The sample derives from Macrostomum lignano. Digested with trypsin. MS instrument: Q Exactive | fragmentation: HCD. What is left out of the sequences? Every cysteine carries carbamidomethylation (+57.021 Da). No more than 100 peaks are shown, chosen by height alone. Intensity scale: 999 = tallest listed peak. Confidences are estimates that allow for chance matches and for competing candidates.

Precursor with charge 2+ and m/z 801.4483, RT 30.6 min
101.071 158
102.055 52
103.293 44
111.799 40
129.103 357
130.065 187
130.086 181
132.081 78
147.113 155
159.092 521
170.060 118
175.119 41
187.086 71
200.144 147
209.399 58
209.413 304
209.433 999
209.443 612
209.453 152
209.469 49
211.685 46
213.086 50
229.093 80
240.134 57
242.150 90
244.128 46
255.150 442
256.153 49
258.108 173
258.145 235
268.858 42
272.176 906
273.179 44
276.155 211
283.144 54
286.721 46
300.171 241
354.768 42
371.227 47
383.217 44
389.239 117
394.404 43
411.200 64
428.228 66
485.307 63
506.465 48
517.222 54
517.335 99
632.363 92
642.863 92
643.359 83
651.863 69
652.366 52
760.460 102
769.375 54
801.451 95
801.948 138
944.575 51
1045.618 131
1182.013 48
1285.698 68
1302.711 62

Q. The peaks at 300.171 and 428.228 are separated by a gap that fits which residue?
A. Peak-to-peak difference 128.057; matches glutamine (Q), residue mass 128.059.

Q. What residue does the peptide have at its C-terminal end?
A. K, that is, lysine.

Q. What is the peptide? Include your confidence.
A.
1) WLQETALKDKIEK, 99%

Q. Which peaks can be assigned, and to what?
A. a2+ (272.176); Imm-W (159.092); y1-H2O+ (129.103); b2+ (300.171); y2-H2O+ (258.145); y2+ (276.155); y1-NH3+ (130.086); QE internal (258.108); Imm-Q (101.071); y1+ (147.113); p++ 13C (801.948); y9+ (1045.618); y3+ (389.239); y6+ (760.460); y4+ (517.335); p++ (801.451); y11-H2O++ (642.863); y5+ (632.363); LQ internal (242.150); y11-H2O++ 13C (643.359); y11++ (651.863); y11-NH3+ (1285.698); b3+ (428.228); b3-NH3+ (411.200); LKDK internal (485.307); y11+ (1302.711); y11++ 13C (652.366); Imm-E (102.055); y8+ (944.575); y3-H2O+ (371.227); KD internal (244.128); a2+ 13C (273.179)

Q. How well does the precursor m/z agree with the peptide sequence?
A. By calculation the m/z is 801.4485, which means an error of -0.3 ppm.

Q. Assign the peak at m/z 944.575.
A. mz=944.575; ion=y8+; description=the last 8 residues (ALKDKIEK), charge 1+

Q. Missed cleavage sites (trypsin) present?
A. 2 missed: after K8 and K10.

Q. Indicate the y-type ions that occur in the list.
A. y1, y2, y3, y4, y5, y6, y8, y9 and y11.